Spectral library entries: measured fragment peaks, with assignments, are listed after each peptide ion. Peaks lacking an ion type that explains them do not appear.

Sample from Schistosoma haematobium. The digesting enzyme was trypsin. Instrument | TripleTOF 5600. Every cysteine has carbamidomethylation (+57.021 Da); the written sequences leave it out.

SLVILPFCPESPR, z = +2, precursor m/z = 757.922
(173.124, 32.49) a2
(201.120, 75.00) b2
(217.132, 14.99) internal PF-CO
(245.130, 10.00) internal PF
(272.172, 12.55) y2
(282.178, 17.50) b3-H2O
(300.191, 89.98) b3
(395.268, 7.54) b4-H2O
(405.168, 20.67) internal PFC
(413.279, 72.50) b4
(508.353, 7.50) b5-H2O
(526.358, 18.22) b5
(585.306, 44.99) y5
(718.290, 10.00) internal PFCPES
(745.347, 8.17) y6
(892.425, 19.52) y7
(989.458, 100.00) y8
(1102.559, 33.16) y9
(1103.580, 25.00) y9 isotope
(1215.672, 37.59) y10
(1314.737, 5.00) y11
Posterior probability: 0.99